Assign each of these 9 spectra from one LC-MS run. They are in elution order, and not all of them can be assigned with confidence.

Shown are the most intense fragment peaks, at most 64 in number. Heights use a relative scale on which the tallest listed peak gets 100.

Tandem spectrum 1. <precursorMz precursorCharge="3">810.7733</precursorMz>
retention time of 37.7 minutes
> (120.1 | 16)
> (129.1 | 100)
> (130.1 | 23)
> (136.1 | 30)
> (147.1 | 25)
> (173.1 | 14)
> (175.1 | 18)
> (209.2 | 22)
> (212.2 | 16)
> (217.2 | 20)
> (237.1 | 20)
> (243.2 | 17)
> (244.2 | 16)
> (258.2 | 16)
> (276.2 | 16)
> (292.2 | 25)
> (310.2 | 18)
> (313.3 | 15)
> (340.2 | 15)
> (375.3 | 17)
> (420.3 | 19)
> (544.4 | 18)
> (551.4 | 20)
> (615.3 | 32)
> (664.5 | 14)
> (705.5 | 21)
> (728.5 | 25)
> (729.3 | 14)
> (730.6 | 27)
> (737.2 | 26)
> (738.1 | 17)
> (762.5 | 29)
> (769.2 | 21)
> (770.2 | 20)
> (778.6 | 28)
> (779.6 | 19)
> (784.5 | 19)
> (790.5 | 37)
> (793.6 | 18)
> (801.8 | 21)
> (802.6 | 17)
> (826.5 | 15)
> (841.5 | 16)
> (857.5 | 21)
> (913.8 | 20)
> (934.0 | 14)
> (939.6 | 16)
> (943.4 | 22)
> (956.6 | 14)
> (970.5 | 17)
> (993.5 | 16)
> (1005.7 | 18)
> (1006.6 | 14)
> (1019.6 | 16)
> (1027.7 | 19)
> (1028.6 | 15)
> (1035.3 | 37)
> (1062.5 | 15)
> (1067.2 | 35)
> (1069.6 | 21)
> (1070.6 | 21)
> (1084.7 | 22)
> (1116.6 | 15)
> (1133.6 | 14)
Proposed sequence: YKQALLGDANISKGEGPNVVVEK via the M+1 peak [secure, 99%]
Marked peaks:
> (120.1 | 16) ?
> (129.1 | 100) y1-18
> (130.1 | 23) ?
> (136.1 | 30) imm(Y)
> (147.1 | 25) y1
> (173.1 | 14) ?
> (175.1 | 18) ?
> (209.2 | 22) ?
> (212.2 | 16) ?
> (217.2 | 20) ?
> (237.1 | 20) ?
> (243.2 | 17) ?
> (244.2 | 16) ?
> (258.2 | 16) y2-18
> (276.2 | 16) y2
> (292.2 | 25) b2
> (310.2 | 18) ?
> (313.3 | 15) ?
> (340.2 | 15) ?
> (375.3 | 17) y3
> (420.3 | 19) b3
> (544.4 | 18) ?
> (551.4 | 20) ?
> (615.3 | 32) ?
> (664.5 | 14) ?
> (705.5 | 21) ?
> (728.5 | 25) ?
> (729.3 | 14) ?
> (730.6 | 27) b14^2
> (737.2 | 26) ?
> (738.1 | 17) ?
> (762.5 | 29) ?
> (769.2 | 21) ?
> (770.2 | 20) ?
> (778.6 | 28) ?
> (779.6 | 19) ?
> (784.5 | 19) y7
> (790.5 | 37) ?
> (793.6 | 18) ?
> (801.8 | 21) ?
> (802.6 | 17) ?
> (826.5 | 15) ?
> (841.5 | 16) y8
> (857.5 | 21) ?
> (913.8 | 20) y18^2
> (934.0 | 14) ?
> (939.6 | 16) ?
> (943.4 | 22) b9-17
> (956.6 | 14) ?
> (970.5 | 17) y9
> (993.5 | 16) ?
> (1005.7 | 18) y20^2
> (1006.6 | 14) ?
> (1019.6 | 16) ?
> (1027.7 | 19) y10
> (1028.6 | 15) y10+i
> (1035.3 | 37) ?
> (1062.5 | 15) ?
> (1067.2 | 35) ?
> (1069.6 | 21) y21^2
> (1070.6 | 21) ?
> (1084.7 | 22) ?
> (1116.6 | 15) ?
> (1133.6 | 14) ?

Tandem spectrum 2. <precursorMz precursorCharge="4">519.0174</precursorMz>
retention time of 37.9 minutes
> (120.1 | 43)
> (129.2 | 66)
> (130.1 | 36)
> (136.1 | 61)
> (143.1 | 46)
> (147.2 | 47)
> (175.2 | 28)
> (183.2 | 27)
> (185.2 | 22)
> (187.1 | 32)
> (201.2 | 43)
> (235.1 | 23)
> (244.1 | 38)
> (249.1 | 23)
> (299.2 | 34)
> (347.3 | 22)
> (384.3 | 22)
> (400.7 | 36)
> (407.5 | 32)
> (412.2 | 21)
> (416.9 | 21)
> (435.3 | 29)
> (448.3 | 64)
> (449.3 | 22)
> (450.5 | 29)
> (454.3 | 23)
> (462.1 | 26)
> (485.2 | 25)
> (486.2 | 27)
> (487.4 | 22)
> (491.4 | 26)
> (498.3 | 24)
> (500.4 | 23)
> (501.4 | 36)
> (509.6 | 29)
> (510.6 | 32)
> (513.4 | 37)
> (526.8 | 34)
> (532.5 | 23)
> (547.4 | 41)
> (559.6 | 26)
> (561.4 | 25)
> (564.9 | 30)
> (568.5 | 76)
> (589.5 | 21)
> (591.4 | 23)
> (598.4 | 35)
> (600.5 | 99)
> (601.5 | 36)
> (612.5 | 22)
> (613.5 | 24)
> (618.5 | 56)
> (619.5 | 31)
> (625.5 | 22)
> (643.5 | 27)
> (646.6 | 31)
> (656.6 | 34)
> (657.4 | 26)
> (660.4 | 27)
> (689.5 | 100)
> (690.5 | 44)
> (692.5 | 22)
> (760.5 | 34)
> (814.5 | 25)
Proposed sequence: APEHPKYNDM(+15.99)IAAAVTSLK via the M+1 peak [secure, 99%]
Marked peaks:
> (120.1 | 43) ?
> (129.2 | 66) y1-18
> (130.1 | 36) ?
> (136.1 | 61) imm(Y)
> (143.1 | 46) ?
> (147.2 | 47) y1
> (175.2 | 28) ?
> (183.2 | 27) ?
> (185.2 | 22) ?
> (187.1 | 32) ?
> (201.2 | 43) ?
> (235.1 | 23) ?
> (244.1 | 38) ?
> (249.1 | 23) ?
> (299.2 | 34) ?
> (347.3 | 22) y3
> (384.3 | 22) ?
> (400.7 | 36) ?
> (407.5 | 32) ?
> (412.2 | 21) b7^2
> (416.9 | 21) ?
> (435.3 | 29) b4
> (448.3 | 64) y4
> (449.3 | 22) y4+i
> (450.5 | 29) ?
> (454.3 | 23) ?
> (462.1 | 26) ?
> (485.2 | 25) ?
> (486.2 | 27) ?
> (487.4 | 22) ?
> (491.4 | 26) ?
> (498.3 | 24) ?
> (500.4 | 23) ?
> (501.4 | 36) ?
> (509.6 | 29) b14^3
> (510.6 | 32) ?
> (513.4 | 37) ?
> (526.8 | 34) b9^2
> (532.5 | 23) ?
> (547.4 | 41) y5
> (559.6 | 26) ?
> (561.4 | 25) ?
> (564.9 | 30) ?
> (568.5 | 76) y11^2
> (589.5 | 21) ?
> (591.4 | 23) b10-18^2
> (598.4 | 35) ?
> (600.5 | 99) b10^2
> (601.5 | 36) ?
> (612.5 | 22) ?
> (613.5 | 24) ?
> (618.5 | 56) y6
> (619.5 | 31) ?
> (625.5 | 22) y12^2
> (643.5 | 27) ?
> (646.6 | 31) ?
> (656.6 | 34) ?
> (657.4 | 26) ?
> (660.4 | 27) b6
> (689.5 | 100) y7
> (690.5 | 44) y7+i
> (692.5 | 22) b12^2
> (760.5 | 34) y8
> (814.5 | 25) ?

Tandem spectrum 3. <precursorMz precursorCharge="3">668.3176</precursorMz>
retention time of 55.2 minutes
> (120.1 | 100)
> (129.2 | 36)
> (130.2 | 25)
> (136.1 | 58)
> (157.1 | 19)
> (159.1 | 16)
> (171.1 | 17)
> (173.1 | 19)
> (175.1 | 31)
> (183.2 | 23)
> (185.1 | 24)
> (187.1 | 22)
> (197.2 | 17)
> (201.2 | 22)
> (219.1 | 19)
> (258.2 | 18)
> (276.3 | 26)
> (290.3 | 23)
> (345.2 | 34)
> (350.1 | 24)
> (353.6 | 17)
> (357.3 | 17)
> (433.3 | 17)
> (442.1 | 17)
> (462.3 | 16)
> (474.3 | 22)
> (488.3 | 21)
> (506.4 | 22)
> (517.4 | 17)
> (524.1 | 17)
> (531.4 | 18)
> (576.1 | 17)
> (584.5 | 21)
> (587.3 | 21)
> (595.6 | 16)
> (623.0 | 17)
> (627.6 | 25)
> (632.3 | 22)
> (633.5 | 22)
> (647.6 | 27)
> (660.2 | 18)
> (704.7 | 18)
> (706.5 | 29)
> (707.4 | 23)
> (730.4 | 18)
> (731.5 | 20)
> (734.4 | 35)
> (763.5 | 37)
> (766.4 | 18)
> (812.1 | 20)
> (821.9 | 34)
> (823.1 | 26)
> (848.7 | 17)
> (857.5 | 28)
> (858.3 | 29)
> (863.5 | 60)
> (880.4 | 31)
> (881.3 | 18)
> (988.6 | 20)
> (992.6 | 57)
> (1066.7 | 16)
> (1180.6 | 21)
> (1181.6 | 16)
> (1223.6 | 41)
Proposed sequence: AAFASFDIDGKGFVDE(+57.02)EK [uncertain, 60%]; AAFASFDIDGKGFVD(+57.02)EEK [outside chance, 5%]; AAFASFDID(+57.02)GKGFVDEEK [outside chance, 5%]; other [outside chance, 30%]
Marked peaks for the leading candidate:
> (120.1 | 100) imm(F)
> (129.2 | 36) y1-18
> (130.2 | 25) ?
> (136.1 | 58) ?
> (157.1 | 19) ?
> (159.1 | 16) ?
> (171.1 | 17) ?
> (173.1 | 19) ?
> (175.1 | 31) ?
> (183.2 | 23) ?
> (185.1 | 24) ?
> (187.1 | 22) ?
> (197.2 | 17) ?
> (201.2 | 22) ?
> (219.1 | 19) ?
> (258.2 | 18) y2-18
> (276.3 | 26) y2
> (290.3 | 23) b3
> (345.2 | 34) ?
> (350.1 | 24) ?
> (353.6 | 17) ?
> (357.3 | 17) ?
> (433.3 | 17) ?
> (442.1 | 17) ?
> (462.3 | 16) y3
> (474.3 | 22) ?
> (488.3 | 21) ?
> (506.4 | 22) ?
> (517.4 | 17) ?
> (524.1 | 17) ?
> (531.4 | 18) ?
> (576.1 | 17) ?
> (584.5 | 21) ?
> (587.3 | 21) ?
> (595.6 | 16) ?
> (623.0 | 17) ?
> (627.6 | 25) ?
> (632.3 | 22) ?
> (633.5 | 22) ?
> (647.6 | 27) y11^2
> (660.2 | 18) ?
> (704.7 | 18) ?
> (706.5 | 29) ?
> (707.4 | 23) ?
> (730.4 | 18) ?
> (731.5 | 20) ?
> (734.4 | 35) ?
> (763.5 | 37) ?
> (766.4 | 18) ?
> (812.1 | 20) ?
> (821.9 | 34) y14^2
> (823.1 | 26) ?
> (848.7 | 17) ?
> (857.5 | 28) y15^2
> (858.3 | 29) ?
> (863.5 | 60) ?
> (880.4 | 31) y7
> (881.3 | 18) y7+i
> (988.6 | 20) ?
> (992.6 | 57) ?
> (1066.7 | 16) ?
> (1180.6 | 21) y10 or b12
> (1181.6 | 16) ?
> (1223.6 | 41) ?

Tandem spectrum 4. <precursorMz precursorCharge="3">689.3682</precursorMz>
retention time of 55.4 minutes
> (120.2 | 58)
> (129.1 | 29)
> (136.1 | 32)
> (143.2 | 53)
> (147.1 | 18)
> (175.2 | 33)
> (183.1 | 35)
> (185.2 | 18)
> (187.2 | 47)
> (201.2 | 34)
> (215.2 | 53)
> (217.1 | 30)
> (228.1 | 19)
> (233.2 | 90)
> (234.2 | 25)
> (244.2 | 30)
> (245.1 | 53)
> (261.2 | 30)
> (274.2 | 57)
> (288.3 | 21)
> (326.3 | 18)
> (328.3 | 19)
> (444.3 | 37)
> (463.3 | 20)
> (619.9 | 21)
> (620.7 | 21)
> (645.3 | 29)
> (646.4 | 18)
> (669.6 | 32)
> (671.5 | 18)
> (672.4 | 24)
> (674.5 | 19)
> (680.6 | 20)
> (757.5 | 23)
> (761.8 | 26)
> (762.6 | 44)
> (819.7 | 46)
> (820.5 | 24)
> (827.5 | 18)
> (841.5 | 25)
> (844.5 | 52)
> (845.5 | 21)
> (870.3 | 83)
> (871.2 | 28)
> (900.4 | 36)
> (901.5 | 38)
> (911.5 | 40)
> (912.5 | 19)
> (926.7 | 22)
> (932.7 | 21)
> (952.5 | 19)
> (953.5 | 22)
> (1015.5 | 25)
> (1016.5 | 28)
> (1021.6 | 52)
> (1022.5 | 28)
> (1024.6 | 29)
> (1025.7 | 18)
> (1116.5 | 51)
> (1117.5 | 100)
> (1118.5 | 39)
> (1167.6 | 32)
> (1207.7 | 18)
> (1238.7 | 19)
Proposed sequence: VDITDGQVTLLGEH(+57.02)SVIGR [favoured, 65%]; VDITDGQVTLLGE(+57.02)HSVIGR [outside chance, 10%]; other [outside chance, 25%]
Marked peaks for the leading candidate:
> (120.2 | 58) ?
> (129.1 | 29) ?
> (136.1 | 32) ?
> (143.2 | 53) ?
> (147.1 | 18) ?
> (175.2 | 33) y1
> (183.1 | 35) ?
> (185.2 | 18) ?
> (187.2 | 47) a2
> (201.2 | 34) ?
> (215.2 | 53) b2
> (217.1 | 30) ?
> (228.1 | 19) ?
> (233.2 | 90) ?
> (234.2 | 25) ?
> (244.2 | 30) ?
> (245.1 | 53) ?
> (261.2 | 30) ?
> (274.2 | 57) ?
> (288.3 | 21) ?
> (326.3 | 18) ?
> (328.3 | 19) b3
> (444.3 | 37) y4
> (463.3 | 20) ?
> (619.9 | 21) y11^2
> (620.7 | 21) ?
> (645.3 | 29) ?
> (646.4 | 18) ?
> (669.6 | 32) y12^2
> (671.5 | 18) b13^2
> (672.4 | 24) ?
> (674.5 | 19) ?
> (680.6 | 20) ?
> (757.5 | 23) ?
> (761.8 | 26) ?
> (762.6 | 44) ?
> (819.7 | 46) y15^2
> (820.5 | 24) ?
> (827.5 | 18) ?
> (841.5 | 25) ?
> (844.5 | 52) ?
> (845.5 | 21) ?
> (870.3 | 83) y16^2
> (871.2 | 28) ?
> (900.4 | 36) ?
> (901.5 | 38) ?
> (911.5 | 40) y8
> (912.5 | 19) y8+i
> (926.7 | 22) y17^2
> (932.7 | 21) ?
> (952.5 | 19) ?
> (953.5 | 22) ?
> (1015.5 | 25) ?
> (1016.5 | 28) ?
> (1021.6 | 52) ?
> (1022.5 | 28) ?
> (1024.6 | 29) y9
> (1025.7 | 18) y9+i
> (1116.5 | 51) ?
> (1117.5 | 100) ?
> (1118.5 | 39) ?
> (1167.6 | 32) ?
> (1207.7 | 18) ?
> (1238.7 | 19) y11

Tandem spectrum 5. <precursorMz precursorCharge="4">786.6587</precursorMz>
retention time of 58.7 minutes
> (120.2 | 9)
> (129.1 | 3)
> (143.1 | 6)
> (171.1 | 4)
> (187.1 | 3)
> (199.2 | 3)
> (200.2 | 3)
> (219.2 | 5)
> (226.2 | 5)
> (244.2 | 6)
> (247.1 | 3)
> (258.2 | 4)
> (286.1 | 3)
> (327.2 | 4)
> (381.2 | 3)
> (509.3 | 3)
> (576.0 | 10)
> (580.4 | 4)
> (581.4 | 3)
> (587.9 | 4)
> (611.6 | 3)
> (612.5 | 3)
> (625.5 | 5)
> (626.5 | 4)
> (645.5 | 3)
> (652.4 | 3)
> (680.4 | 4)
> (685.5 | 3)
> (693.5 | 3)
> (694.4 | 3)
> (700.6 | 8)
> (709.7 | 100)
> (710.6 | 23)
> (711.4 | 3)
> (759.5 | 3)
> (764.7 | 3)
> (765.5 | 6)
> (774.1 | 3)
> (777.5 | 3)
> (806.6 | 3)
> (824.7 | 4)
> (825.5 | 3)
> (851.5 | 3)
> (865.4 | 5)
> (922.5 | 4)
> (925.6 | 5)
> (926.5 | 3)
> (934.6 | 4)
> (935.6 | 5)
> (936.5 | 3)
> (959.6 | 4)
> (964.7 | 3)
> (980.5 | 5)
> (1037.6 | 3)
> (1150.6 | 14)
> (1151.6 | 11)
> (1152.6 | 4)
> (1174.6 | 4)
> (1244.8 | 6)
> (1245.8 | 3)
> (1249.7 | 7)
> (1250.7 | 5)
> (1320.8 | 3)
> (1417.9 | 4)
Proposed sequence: GLESGHVGGAGLDVFVTEPPTGTSALLAQHPK via the M+1 peak [secure, 99%]
Marked peaks:
> (120.2 | 9) imm(F)
> (129.1 | 3) y1-18
> (143.1 | 6) a2
> (171.1 | 4) b2
> (187.1 | 3) ?
> (199.2 | 3) ?
> (200.2 | 3) ?
> (219.2 | 5) ?
> (226.2 | 5) y2-18
> (244.2 | 6) y2
> (247.1 | 3) ?
> (258.2 | 4) ?
> (286.1 | 3) ?
> (327.2 | 4) ?
> (381.2 | 3) y3
> (509.3 | 3) y4
> (576.0 | 10) b13^2
> (580.4 | 4) y5
> (581.4 | 3) ?
> (587.9 | 4) ?
> (611.6 | 3) ?
> (612.5 | 3) ?
> (625.5 | 5) ?
> (626.5 | 4) ?
> (645.5 | 3) ?
> (652.4 | 3) ?
> (680.4 | 4) b7
> (685.5 | 3) ?
> (693.5 | 3) y6
> (694.4 | 3) ?
> (700.6 | 8) ?
> (709.7 | 100) y14^2
> (710.6 | 23) ?
> (711.4 | 3) ?
> (759.5 | 3) ?
> (764.7 | 3) ?
> (765.5 | 6) ?
> (774.1 | 3) ?
> (777.5 | 3) ?
> (806.6 | 3) y7
> (824.7 | 4) y16^2
> (825.5 | 3) ?
> (851.5 | 3) ?
> (865.4 | 5) b10
> (922.5 | 4) b11
> (925.6 | 5) ?
> (926.5 | 3) ?
> (934.6 | 4) ?
> (935.6 | 5) ?
> (936.5 | 3) ?
> (959.6 | 4) ?
> (964.7 | 3) y9
> (980.5 | 5) ?
> (1037.6 | 3) ?
> (1150.6 | 14) b13
> (1151.6 | 11) b13+i
> (1152.6 | 4) ?
> (1174.6 | 4) ?
> (1244.8 | 6) ?
> (1245.8 | 3) ?
> (1249.7 | 7) b14
> (1250.7 | 5) b14+i
> (1320.8 | 3) y13
> (1417.9 | 4) y14

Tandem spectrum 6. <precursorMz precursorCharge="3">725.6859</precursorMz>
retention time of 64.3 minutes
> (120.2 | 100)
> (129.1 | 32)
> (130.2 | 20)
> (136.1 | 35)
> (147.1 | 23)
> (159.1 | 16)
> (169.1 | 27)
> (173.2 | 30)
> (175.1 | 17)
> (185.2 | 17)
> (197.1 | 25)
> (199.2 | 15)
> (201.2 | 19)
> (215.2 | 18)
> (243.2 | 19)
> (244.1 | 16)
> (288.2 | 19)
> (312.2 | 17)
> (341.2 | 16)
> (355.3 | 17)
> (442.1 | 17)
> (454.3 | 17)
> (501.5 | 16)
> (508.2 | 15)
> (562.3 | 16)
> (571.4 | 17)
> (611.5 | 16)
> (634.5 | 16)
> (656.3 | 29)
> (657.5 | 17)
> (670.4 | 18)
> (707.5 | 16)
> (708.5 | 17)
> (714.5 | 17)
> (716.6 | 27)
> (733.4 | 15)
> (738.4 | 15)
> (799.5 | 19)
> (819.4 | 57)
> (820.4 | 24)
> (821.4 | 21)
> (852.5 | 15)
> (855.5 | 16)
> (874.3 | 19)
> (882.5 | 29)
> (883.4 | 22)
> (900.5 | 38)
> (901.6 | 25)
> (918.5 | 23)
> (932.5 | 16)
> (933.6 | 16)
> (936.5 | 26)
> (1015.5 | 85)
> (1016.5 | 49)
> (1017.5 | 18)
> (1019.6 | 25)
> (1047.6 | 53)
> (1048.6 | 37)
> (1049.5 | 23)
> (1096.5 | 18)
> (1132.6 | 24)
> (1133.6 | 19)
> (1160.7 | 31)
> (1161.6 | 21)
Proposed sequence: E(+57.02)RIDVETFLPVYSDFC(+57.02)K [uncertain, 40%]; (+57.02)-ERIDVETFLPVYSDFC(+57.02)K [outside chance, 30%]; other [outside chance, 30%]
Marked peaks for the leading candidate:
> (120.2 | 100) imm(F)
> (129.1 | 32) y1-18
> (130.2 | 20) ?
> (136.1 | 35) imm(Y)
> (147.1 | 23) y1
> (159.1 | 16) a1
> (169.1 | 27) ?
> (173.2 | 30) ?
> (175.1 | 17) ?
> (185.2 | 17) ?
> (197.1 | 25) ?
> (199.2 | 15) ?
> (201.2 | 19) ?
> (215.2 | 18) ?
> (243.2 | 19) ?
> (244.1 | 16) ?
> (288.2 | 19) ?
> (312.2 | 17) ?
> (341.2 | 16) ?
> (355.3 | 17) ?
> (442.1 | 17) ?
> (454.3 | 17) y3
> (501.5 | 16) ?
> (508.2 | 15) y8^2
> (562.3 | 16) ?
> (571.4 | 17) b4
> (611.5 | 16) ?
> (634.5 | 16) ?
> (656.3 | 29) y5
> (657.5 | 17) ?
> (670.4 | 18) b5
> (707.5 | 16) ?
> (708.5 | 17) ?
> (714.5 | 17) ?
> (716.6 | 27) ?
> (733.4 | 15) ?
> (738.4 | 15) ?
> (799.5 | 19) b6
> (819.4 | 57) y6
> (820.4 | 24) y6+i
> (821.4 | 21) ?
> (852.5 | 15) ?
> (855.5 | 16) ?
> (874.3 | 19) ?
> (882.5 | 29) b7-18
> (883.4 | 22) ?
> (900.5 | 38) b7
> (901.6 | 25) b7+i
> (918.5 | 23) y7
> (932.5 | 16) ?
> (933.6 | 16) ?
> (936.5 | 26) ?
> (1015.5 | 85) y8
> (1016.5 | 49) y8+i
> (1017.5 | 18) ?
> (1019.6 | 25) ?
> (1047.6 | 53) b8
> (1048.6 | 37) b8+i
> (1049.5 | 23) ?
> (1096.5 | 18) ?
> (1132.6 | 24) ?
> (1133.6 | 19) ?
> (1160.7 | 31) b9
> (1161.6 | 21) b9+i

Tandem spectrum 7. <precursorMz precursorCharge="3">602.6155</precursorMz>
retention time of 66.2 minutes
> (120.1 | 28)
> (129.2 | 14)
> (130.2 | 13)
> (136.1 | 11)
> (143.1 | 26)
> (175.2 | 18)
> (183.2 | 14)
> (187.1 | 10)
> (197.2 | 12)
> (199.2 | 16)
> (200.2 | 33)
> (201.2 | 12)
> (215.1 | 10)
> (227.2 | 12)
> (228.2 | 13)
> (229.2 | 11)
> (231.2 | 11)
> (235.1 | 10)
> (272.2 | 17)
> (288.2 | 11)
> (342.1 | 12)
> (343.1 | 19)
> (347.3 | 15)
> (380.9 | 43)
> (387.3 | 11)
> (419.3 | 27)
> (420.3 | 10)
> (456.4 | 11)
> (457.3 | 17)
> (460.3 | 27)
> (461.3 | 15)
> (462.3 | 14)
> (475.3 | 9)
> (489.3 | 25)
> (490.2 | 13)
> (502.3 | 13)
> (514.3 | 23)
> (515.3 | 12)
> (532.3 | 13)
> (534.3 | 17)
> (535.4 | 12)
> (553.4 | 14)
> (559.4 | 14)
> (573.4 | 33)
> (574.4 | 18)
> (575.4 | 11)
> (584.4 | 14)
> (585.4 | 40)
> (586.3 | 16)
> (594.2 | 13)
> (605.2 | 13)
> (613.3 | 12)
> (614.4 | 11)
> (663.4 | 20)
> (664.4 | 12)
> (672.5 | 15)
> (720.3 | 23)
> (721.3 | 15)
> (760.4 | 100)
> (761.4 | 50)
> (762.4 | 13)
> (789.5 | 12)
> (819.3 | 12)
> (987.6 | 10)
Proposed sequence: no confident match

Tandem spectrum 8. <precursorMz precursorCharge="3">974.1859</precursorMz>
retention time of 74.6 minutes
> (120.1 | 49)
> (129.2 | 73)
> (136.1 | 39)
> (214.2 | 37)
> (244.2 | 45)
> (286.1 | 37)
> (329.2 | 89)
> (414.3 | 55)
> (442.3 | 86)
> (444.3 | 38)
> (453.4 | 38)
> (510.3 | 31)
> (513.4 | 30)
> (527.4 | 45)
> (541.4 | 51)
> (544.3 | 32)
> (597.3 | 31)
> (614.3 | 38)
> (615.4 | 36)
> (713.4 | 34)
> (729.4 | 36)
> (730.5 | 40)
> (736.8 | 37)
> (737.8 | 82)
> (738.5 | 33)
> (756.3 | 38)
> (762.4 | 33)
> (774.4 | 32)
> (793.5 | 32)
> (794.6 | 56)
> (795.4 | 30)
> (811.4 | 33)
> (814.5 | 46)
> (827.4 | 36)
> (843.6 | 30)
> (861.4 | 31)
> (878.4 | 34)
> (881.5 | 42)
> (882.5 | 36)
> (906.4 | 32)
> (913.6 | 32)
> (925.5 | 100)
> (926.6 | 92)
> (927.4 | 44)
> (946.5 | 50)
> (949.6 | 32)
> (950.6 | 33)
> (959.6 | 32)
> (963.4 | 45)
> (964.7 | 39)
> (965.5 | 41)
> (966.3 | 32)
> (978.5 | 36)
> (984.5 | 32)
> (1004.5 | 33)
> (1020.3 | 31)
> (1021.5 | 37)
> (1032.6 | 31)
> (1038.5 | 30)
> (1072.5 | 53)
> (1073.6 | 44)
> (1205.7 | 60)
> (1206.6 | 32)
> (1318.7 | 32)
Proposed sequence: (+57.02)-VGDIVIEVNGQNVETLTHMEVVNLIK [uncertain, 40%]; other [uncertain, 60%]
Marked peaks:
> (120.1 | 49) ?
> (129.2 | 73) a1 or y1-18
> (136.1 | 39) ?
> (214.2 | 37) b2
> (244.2 | 45) ?
> (286.1 | 37) ?
> (329.2 | 89) b3
> (414.3 | 55) ?
> (442.3 | 86) b4
> (444.3 | 38) ?
> (453.4 | 38) ?
> (510.3 | 31) ?
> (513.4 | 30) a5
> (527.4 | 45) ?
> (541.4 | 51) b5
> (544.3 | 32) ?
> (597.3 | 31) ?
> (614.3 | 38) ?
> (615.4 | 36) ?
> (713.4 | 34) ?
> (729.4 | 36) ?
> (730.5 | 40) ?
> (736.8 | 37) ?
> (737.8 | 82) ?
> (738.5 | 33) ?
> (756.3 | 38) ?
> (762.4 | 33) b14^2
> (774.4 | 32) ?
> (793.5 | 32) ?
> (794.6 | 56) ?
> (795.4 | 30) ?
> (811.4 | 33) ?
> (814.5 | 46) y7
> (827.4 | 36) y22^3
> (843.6 | 30) ?
> (861.4 | 31) ?
> (878.4 | 34) ?
> (881.5 | 42) ?
> (882.5 | 36) ?
> (906.4 | 32) ?
> (913.6 | 32) ?
> (925.5 | 100) ?
> (926.6 | 92) ?
> (927.4 | 44) ?
> (946.5 | 50) ?
> (949.6 | 32) ?
> (950.6 | 33) ?
> (959.6 | 32) ?
> (963.4 | 45) y17^2
> (964.7 | 39) ?
> (965.5 | 41) ?
> (966.3 | 32) ?
> (978.5 | 36) ?
> (984.5 | 32) ?
> (1004.5 | 33) ?
> (1020.3 | 31) y18^2
> (1021.5 | 37) ?
> (1032.6 | 31) ?
> (1038.5 | 30) ?
> (1072.5 | 53) ?
> (1073.6 | 44) ?
> (1205.7 | 60) ?
> (1206.6 | 32) ?
> (1318.7 | 32) ?

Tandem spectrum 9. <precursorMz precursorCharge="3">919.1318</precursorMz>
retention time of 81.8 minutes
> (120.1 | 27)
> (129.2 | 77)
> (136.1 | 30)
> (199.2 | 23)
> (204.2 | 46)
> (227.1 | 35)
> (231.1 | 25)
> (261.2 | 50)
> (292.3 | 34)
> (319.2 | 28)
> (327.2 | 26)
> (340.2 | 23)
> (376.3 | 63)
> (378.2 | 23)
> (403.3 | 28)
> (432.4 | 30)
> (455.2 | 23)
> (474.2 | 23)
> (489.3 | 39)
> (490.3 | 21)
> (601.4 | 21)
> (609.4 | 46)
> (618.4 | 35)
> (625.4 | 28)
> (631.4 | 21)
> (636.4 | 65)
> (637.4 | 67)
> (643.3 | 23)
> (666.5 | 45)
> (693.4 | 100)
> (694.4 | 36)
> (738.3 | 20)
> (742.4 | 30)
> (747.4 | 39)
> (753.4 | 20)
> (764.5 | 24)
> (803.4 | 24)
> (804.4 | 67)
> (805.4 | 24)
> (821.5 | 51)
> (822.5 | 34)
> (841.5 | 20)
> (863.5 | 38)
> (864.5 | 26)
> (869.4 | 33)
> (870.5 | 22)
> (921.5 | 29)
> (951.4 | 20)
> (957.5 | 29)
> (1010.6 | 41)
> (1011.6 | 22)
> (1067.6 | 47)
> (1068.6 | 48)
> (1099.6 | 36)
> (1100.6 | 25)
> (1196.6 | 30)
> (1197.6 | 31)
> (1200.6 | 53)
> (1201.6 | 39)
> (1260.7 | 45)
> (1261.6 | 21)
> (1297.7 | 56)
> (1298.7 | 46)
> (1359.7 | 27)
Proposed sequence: no peptide assigned

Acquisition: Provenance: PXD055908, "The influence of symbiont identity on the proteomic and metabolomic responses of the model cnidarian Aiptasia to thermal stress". The biological source of the sample is Exaiptasia diaphana. The protein sample was treated with trypsin for digestion. Acquisition: HCD on Orbitrap Fusion Lumos. Fragments were measured at unit resolution, so match them within 0.5 m/z.